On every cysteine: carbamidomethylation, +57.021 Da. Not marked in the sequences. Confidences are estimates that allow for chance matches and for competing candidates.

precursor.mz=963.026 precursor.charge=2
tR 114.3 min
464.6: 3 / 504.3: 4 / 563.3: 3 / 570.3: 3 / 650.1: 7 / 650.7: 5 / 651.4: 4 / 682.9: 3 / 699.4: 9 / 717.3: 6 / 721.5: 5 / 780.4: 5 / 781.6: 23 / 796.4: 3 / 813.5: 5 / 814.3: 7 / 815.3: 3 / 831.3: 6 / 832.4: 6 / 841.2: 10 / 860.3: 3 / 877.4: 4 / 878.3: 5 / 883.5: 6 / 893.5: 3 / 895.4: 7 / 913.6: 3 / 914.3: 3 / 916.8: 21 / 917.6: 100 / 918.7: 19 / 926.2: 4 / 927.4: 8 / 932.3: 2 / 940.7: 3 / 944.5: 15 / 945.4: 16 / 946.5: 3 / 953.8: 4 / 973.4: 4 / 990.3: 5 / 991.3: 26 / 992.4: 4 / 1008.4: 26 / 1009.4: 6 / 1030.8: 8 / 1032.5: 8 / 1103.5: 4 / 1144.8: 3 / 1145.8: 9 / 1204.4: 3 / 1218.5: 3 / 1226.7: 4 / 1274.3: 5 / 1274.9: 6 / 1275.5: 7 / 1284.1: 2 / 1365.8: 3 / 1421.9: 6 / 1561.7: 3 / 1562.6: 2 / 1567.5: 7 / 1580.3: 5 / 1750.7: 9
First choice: IFNEFEDIPVASVLGIR[+6.0201] 99%
Theoretical neutral mass: 1924.0401 Da | Taxon: Saccharomyces cerevisiae | Measured neutral mass: 1924.037 Da | Order not shown by the fragments: I1-E4, P9-V10, V13-R17
Matched peaks:
464.6: 3 (?) / 504.3: 4 (b4) / 563.3: 3 (y5) / 570.3: 3 (?) / 650.1: 7 (?) / 650.7: 5 (?) / 651.4: 4 (b5) / 682.9: 3 (?) / 699.4: 9 (?) / 717.3: 6 (?) / 721.5: 5 (y7) / 780.4: 5 (b6) / 781.6: 23 (?) / 796.4: 3 (?) / 813.5: 5 (?) / 814.3: 7 (?) / 815.3: 3 (?) / 831.3: 6 (?) / 832.4: 6 (?) / 841.2: 10 (?) / 860.3: 3 (?) / 877.4: 4 (b7-H2O) / 878.3: 5 (b7-NH3) / 883.5: 6 (?) / 893.5: 3 (?) / 895.4: 7 (b7) / 913.6: 3 (?) / 914.3: 3 (?) / 916.8: 21 (?) / 917.6: 100 (y9) / 918.7: 19 (y9 isotope) / 926.2: 4 (?) / 927.4: 8 (?) / 932.3: 2 (?) / 940.7: 3 (?) / 944.5: 15 (?) / 945.4: 16 (?) / 946.5: 3 (?) / 953.8: 4 (?) / 973.4: 4 (?) / 990.3: 5 (?) / 991.3: 26 (b8-NH3) / 992.4: 4 (b8-NH3 isotope) / 1008.4: 26 (b8) / 1009.4: 6 (b8 isotope) / 1030.8: 8 (y10) / 1032.5: 8 (?) / 1103.5: 4 (?) / 1144.8: 3 (?) / 1145.8: 9 (y11) / 1204.4: 3 (?) / 1218.5: 3 (?) / 1226.7: 4 (?) / 1274.3: 5 (?) / 1274.9: 6 (y12) / 1275.5: 7 (b11) / 1284.1: 2 (?) / 1365.8: 3 (?) / 1421.9: 6 (y13) / 1561.7: 3 (?) / 1562.6: 2 (?) / 1567.5: 7 (?) / 1580.3: 5 (?) / 1750.7: 9 (?)

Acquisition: Sample origin: Saccharomyces cerevisiae. The sample: material: daughter cells; treatment: alpha-factor synchronization; time: one cell cycle after G1 release; fraction: fraction 3. The peptides come from proteins digested with trypsin. MS used: LTQ Orbitrap. Low-resolution MS/MS; allow 0.5 m/z on fragment masses.